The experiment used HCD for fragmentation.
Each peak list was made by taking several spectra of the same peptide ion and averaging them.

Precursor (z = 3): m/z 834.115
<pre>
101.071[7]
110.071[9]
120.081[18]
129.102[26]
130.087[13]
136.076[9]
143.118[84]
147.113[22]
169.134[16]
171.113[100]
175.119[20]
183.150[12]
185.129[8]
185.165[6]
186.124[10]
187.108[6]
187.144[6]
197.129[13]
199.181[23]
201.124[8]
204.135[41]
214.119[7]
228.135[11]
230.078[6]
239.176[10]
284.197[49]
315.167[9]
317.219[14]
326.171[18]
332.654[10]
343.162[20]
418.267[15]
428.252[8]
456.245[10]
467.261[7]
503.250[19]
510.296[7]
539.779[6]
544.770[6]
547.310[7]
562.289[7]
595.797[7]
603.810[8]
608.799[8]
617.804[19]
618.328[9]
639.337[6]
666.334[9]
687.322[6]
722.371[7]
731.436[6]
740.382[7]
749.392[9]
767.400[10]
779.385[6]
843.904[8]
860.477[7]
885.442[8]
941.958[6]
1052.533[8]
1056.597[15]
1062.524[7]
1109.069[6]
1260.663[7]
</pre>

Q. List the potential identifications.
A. {"AVLLGGDILDTQPLPVELAETLGK, carrying a potassium ion in place of a proton (+37.956 Da) at an undetermined site": 0.99}

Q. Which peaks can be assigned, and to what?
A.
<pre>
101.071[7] imm Q
110.071[9] unassigned
120.081[18] unassigned
129.102[26] y(1)-H2O
130.087[13] y(1)-NH3
136.076[9] unassigned
143.118[84] a(2)
147.113[22] y(1)
169.134[16] internal PV-CO
171.113[100] b(2)
175.119[20] unassigned
183.150[12] unassigned
185.129[8] internal LA
185.165[6] unassigned
186.124[10] y(2)-H2O
187.108[6] y(2)-NH3
187.144[6] unassigned
197.129[13] internal PV
199.181[23] unassigned
201.124[8] y(4)-NH3++
204.135[41] y(2)
214.119[7] unassigned
228.135[11] internal LGG
230.078[6] unassigned
239.176[10] unassigned
284.197[49] b(3)
315.167[9] unassigned
317.219[14] y(3)
326.171[18] internal PVE
332.654[10] unassigned
343.162[20] unassigned
418.267[15] y(4)
428.252[8] unassigned
456.245[10] unassigned
467.261[7] unassigned
503.250[19] unassigned
510.296[7] internal PVELA
539.779[6] unassigned
544.770[6] unassigned
547.310[7] y(5)
562.289[7] unassigned
595.797[7] unassigned
603.810[8] unassigned
608.799[8] unassigned
617.804[19] unassigned
618.328[9] unassigned
639.337[6] internal PVELAE
666.334[9] unassigned
687.322[6] unassigned
722.371[7] unassigned
731.436[6] y(7)
740.382[7] unassigned
749.392[9] unassigned
767.400[10] unassigned
779.385[6] unassigned
843.904[8] unassigned
860.477[7] y(8)
885.442[8] unassigned
941.958[6] unassigned
1052.533[8] y(20)++
1056.597[15] y(10)
1062.524[7] unassigned
1109.069[6] y(21)++
1260.663[7] unassigned
</pre>

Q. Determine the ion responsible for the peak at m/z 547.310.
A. m/z 547.310 is assigned as y(5), that is, the last 5 residues (ETLGK), charge 1+.

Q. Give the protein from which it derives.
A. D-2-hydroxyglutarate dehydrogenase (ydiJ, P77748), residues 182 to 205.

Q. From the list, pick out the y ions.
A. y1, y2, y3, y4, y5, y7, y8, y10, y20 and y21.